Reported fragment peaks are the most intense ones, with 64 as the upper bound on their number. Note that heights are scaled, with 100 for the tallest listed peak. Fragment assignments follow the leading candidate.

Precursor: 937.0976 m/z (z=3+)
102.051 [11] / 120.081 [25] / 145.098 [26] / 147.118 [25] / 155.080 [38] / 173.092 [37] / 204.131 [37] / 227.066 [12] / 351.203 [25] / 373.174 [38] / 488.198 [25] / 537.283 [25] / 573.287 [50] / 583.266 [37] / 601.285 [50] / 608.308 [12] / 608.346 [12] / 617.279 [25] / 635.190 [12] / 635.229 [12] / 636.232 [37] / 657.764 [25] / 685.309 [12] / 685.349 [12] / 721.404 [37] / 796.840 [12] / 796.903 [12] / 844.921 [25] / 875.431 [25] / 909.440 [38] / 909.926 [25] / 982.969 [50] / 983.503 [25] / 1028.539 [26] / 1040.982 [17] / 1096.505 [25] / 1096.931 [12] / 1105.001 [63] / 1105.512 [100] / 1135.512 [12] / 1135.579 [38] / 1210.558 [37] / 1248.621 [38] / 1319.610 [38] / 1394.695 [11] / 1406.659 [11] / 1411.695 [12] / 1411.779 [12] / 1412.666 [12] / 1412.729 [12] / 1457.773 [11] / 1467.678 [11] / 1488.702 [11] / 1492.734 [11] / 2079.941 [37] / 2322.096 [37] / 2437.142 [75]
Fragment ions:
120.081,immonium F
145.098,a2
155.080,b2-H2O
173.092,b2
204.131,y2
351.203,y3
373.174,b4
488.198,b5
537.283,y4
573.287,a6
583.266,b6-H2O
601.285,b6
608.308,y5
721.404,y6
844.921,y13++
909.440,y14++
982.969,y15++
1096.505,y17-NH3++
1105.001,y17++
1105.512,y17++ iso1
1135.579,y9
1210.558,y19-NH3++
1394.695,y11-NH3
1411.695,y11
2079.941,y16
2322.096,y18
2437.142,y19
Shortlist: {"ATAEDIEDFENYYLNHYLAWFGK": 0.99}
Monoisotopic mass: 2808.2708 Da
Explained intensity: 66%
Bonds covered: 15 of 22
Stretches of unproven order: A1-T2, A3-E4, N11-Y12, Y13-L14, N15-Y17, G22-K23

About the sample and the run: Recorded for this sample: organism: Schwanniomyces etchellsii; strain: CECT 11406; material: yeast cells. Cleaved with trypsin. Analysis was carried out on TripleTOF 6600+.